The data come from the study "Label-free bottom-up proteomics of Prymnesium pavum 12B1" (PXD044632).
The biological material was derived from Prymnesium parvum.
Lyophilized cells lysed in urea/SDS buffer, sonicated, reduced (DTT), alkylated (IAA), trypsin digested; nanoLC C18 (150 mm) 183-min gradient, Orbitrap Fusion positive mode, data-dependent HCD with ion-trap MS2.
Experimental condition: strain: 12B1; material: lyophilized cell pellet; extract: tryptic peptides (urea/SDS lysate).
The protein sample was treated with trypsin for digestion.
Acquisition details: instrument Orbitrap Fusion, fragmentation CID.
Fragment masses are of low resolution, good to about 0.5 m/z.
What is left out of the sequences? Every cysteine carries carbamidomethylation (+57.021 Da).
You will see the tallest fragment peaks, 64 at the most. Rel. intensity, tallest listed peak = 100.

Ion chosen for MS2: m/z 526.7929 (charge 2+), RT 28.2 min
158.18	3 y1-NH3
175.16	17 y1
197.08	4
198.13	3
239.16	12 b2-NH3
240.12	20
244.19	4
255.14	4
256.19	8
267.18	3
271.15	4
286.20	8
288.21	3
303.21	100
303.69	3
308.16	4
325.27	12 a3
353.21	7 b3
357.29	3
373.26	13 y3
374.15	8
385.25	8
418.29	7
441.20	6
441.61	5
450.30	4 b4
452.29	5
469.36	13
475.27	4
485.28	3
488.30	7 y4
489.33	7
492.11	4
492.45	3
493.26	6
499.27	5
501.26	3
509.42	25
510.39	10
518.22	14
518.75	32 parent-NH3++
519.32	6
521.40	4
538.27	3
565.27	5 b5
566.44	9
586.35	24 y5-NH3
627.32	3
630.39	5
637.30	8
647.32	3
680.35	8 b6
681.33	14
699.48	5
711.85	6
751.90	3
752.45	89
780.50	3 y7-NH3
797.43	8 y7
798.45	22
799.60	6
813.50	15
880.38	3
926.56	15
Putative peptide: VRPPDDVVR
Estimated confidence: 95%
Elemental formula: C45H77N15O14 | Monoisotopic mass: 1051.5774 Da | Error: -5.9 ppm | Bonds covered: 6 of 8 | Species: Prymnesium parvum | Order not shown by the fragments: V1-R2